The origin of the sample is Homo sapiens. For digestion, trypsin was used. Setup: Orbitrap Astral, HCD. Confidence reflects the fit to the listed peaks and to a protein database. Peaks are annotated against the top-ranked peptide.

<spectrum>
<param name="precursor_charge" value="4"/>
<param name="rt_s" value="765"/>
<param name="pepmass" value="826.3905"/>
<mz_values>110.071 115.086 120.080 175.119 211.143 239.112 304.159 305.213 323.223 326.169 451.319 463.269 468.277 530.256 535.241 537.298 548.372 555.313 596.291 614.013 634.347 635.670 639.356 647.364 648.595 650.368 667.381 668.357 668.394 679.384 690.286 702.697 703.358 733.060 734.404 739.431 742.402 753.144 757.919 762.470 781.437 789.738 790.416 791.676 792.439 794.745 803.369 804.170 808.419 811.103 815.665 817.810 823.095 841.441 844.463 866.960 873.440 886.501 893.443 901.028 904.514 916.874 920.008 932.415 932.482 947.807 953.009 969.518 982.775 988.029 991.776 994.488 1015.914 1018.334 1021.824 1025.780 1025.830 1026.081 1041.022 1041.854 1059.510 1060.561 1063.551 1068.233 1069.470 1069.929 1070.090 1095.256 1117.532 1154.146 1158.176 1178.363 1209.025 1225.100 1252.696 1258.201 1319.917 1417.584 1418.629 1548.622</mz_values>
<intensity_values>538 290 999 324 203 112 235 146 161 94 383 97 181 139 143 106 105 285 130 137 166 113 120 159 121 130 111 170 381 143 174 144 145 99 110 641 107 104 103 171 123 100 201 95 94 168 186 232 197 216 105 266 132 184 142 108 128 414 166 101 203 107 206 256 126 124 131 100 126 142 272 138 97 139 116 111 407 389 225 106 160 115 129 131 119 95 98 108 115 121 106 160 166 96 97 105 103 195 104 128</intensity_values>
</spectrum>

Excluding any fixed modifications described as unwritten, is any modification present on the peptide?
Yes, it carries a TMTpro tag on the N-terminus, carbamidomethylation on C9, carbamidomethylation on C15 and carbamidomethylation on C20.

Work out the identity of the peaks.
* 110.071 = imm. H
* 120.080 = imm. F
* 175.119 = y1+
* 304.159 = y2+
* 305.213 = tag ion
* 468.277 = b1+
* 530.256 = y4+
* 535.241 = y8++
* 537.298 = b2-H2O+
* 555.313 = b2+
* 668.394 = b3+
* 690.286 = y5+
* 739.431 = b4+
* 803.369 = y6+
* 886.501 = b5+
* 916.874 = y14++
* 932.415 = y7+
* 1069.470 = y8+
* 1117.532 = b16++
* 1209.025 = y19++
* 1417.584 = y11+
* 1548.622 = y12+

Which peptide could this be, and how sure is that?
(tmtpro)-YSIAFPLLC(cam)THFMSC(cam)THELC(cam)PEER
Probability: 99%